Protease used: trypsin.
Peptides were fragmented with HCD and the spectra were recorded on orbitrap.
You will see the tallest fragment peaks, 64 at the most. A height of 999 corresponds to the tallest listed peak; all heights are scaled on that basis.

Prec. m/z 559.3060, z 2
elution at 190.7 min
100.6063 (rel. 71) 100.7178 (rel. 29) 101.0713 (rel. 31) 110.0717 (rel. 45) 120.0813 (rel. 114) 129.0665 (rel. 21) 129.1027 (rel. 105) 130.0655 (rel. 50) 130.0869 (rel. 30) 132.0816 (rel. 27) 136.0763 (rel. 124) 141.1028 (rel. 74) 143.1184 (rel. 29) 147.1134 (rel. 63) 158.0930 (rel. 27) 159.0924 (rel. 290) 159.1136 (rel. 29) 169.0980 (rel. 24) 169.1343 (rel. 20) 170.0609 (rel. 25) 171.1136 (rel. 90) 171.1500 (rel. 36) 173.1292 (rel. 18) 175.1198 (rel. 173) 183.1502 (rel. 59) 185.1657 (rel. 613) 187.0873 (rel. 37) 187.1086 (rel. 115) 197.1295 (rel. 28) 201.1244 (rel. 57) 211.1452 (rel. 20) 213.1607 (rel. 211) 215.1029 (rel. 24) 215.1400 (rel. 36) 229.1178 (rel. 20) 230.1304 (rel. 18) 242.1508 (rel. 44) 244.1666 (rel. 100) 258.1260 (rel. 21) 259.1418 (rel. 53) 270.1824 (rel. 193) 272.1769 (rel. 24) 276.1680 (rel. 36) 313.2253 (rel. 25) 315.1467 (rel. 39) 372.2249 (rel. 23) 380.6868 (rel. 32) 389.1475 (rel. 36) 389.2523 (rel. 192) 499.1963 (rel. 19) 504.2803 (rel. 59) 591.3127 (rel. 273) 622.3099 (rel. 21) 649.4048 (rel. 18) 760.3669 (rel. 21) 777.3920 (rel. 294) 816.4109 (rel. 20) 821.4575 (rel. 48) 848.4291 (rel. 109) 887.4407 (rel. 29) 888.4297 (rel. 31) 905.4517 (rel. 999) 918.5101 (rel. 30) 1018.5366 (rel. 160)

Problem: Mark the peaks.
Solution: 101.0713 (internal GA-CO) | 129.0665 (internal GA) | 143.1184 (internal LG-CO) | 158.0930 (y_1-NH3) | 159.0924 (immonium W) | 171.1136 (internal LG) | 175.1198 (y_1) | 185.1657 (a_2) | 197.1295 (internal LT-H2O) | 201.1244 (internal DL-CO) | 213.1607 (b_2) | 215.1400 (internal LT) | 229.1178 (internal DL) | 230.1304 (internal AW-CO) | 242.1508 (internal LGA) | 258.1260 (internal AW) | 259.1418 (y_2-NH3) | 270.1824 (b_3) | 276.1680 (y_2) | 315.1467 (internal GAW) | 372.2249 (y_3-NH3) | 380.6868 (y_6-NH3++) | 389.1475 (internal WSD) | 389.2523 (y_3) | 504.2803 (y_4) | 591.3127 (y_5) | 760.3669 (y_6-NH3) | 777.3920 (y_6) | 848.4291 (y_7) | 887.4407 (y_8-H2O) | 888.4297 (y_8-NH3) | 905.4517 (y_8) | 1018.5366 (y_9)

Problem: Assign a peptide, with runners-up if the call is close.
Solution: VLGAWSDLTR - firm

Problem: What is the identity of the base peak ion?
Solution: It is y_8 at m/z 905.4517: the last 8 residues (GAWSDLTR), charge 1+.

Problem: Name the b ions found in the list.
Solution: b2 and b3.

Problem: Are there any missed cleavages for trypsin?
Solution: No site was missed.